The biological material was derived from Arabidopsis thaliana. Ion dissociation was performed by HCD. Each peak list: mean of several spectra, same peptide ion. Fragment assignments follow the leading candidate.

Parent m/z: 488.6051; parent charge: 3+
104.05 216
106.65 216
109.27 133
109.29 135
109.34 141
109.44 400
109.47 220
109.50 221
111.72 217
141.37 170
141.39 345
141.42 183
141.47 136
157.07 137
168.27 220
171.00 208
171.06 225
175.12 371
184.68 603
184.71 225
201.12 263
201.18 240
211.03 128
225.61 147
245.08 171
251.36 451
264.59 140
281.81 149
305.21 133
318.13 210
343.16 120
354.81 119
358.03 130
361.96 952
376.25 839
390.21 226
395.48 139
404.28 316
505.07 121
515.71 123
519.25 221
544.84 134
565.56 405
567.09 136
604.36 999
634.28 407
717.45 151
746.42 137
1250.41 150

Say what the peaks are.
175.12 (y1 +R), 390.21 (y4 +AGS), 519.25 (y5 +E), 634.28 (y6 +D), 376.25 (b1 +[+304.2054]-A), 604.36 (b3 +ID), 717.45 (b4 +L), 305.21 (cleaved tag)

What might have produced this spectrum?
[+304.2054]-AIDLIDEAGSR
Confidence: firm, 99%